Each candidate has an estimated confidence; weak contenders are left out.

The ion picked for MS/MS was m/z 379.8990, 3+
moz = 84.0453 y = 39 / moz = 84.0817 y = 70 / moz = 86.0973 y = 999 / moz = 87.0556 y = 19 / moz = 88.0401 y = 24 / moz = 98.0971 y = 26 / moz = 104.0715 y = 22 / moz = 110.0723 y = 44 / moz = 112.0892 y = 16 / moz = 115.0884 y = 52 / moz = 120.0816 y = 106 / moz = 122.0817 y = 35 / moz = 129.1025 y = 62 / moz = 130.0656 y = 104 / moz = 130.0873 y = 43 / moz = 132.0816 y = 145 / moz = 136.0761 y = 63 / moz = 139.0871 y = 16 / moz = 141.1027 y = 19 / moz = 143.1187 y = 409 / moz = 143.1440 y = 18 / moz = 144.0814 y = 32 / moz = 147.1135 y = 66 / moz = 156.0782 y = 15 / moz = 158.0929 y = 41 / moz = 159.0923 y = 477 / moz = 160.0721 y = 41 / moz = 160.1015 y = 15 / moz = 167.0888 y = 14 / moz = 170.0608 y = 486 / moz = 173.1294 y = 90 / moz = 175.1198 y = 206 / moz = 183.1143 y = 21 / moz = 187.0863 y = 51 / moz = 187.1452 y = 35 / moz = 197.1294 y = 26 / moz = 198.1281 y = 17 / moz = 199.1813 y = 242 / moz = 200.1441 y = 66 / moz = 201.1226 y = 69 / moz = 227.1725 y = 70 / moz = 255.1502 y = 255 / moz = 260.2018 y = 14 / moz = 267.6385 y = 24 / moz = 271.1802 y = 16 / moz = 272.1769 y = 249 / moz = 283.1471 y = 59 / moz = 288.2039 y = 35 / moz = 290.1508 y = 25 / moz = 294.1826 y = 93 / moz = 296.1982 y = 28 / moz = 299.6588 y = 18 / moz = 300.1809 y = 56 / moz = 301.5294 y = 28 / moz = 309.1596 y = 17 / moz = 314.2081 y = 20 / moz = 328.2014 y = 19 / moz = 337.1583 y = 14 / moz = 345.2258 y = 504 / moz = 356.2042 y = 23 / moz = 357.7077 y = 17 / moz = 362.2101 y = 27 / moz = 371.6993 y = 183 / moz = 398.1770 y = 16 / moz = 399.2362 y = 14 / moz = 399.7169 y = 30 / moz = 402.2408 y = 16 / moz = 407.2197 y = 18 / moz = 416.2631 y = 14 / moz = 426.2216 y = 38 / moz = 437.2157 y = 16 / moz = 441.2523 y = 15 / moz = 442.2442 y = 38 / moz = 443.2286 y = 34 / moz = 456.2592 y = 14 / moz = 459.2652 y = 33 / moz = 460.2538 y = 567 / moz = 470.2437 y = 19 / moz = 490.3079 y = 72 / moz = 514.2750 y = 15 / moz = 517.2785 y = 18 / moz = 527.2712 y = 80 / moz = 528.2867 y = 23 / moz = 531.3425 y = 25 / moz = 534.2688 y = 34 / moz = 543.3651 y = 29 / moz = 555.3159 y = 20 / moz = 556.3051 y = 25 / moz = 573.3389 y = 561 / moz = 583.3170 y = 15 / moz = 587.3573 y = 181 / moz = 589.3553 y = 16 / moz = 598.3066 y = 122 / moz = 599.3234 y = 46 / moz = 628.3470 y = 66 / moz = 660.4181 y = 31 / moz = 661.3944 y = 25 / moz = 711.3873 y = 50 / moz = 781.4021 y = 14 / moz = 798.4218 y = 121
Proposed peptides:
* ILISLATGH[Carbamidomethyl]R: more likely than not
Precursor neutral mass: 1136.675 Da
Fragment assignments: L/I immonium (86.0973), H immonium (110.0723), y1-NH3 (158.0929), y1 (175.1198), a2 (199.1813), b2 (227.1725), int. LIS-H2O (296.1982), y5++ (299.6588), int. LIS (314.2081), y6++ (356.2042), y7++ (399.7169), y3 (426.2216), y8++ (456.2592), y4 (527.2712), y5 (598.3066), y6 (711.3873), y7-NH3 (781.4021), y7 (798.4218)

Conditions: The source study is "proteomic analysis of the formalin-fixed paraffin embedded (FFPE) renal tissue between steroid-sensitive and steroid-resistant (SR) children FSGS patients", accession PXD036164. The biological source of the sample is Homo sapiens. Pediatric focal segmental glomerulosclerosis patients were compared by steroid response to find proteins and pathways linked to steroid resistance. Formalin-fixed paraffin-embedded renal biopsies from steroid-sensitive and steroid-resistant patients were profiled by label-free LC-MS/MS proteomics. The sample was digested using trypsin. These are HCD spectra acquired on Q Exactive HF.